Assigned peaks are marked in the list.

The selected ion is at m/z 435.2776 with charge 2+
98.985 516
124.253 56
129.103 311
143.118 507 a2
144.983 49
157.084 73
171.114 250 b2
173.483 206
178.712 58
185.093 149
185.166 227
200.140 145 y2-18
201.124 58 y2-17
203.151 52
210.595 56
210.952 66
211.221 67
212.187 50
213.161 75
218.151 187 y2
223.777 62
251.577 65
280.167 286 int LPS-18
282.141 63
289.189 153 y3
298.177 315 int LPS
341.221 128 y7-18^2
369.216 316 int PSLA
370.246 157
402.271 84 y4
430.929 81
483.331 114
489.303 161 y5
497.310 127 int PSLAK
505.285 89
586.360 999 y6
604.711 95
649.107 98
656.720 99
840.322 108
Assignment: GLLPSLAKA [almost certain]
Modified residues: none
Bond coverage: 6 of 8
Order not fixed by the main ion series: G1-L2, K8-A9

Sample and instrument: The sample derives from Homo sapiens. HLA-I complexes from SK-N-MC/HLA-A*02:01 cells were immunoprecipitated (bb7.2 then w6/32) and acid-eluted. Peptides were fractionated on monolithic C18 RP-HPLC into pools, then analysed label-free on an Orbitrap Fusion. Sample conditions: run type: fraction series; strain: SK-N-MC expressing HLA-A*02:01; material: cells; health: Ewing sarcoma; treatment: untreated; extract: HLA class I peptides (bb7.2 immunoprecipitation); fraction: 1. No enzymatic digestion preceded the measurement of these peptides. The instrument was Orbitrap Fusion.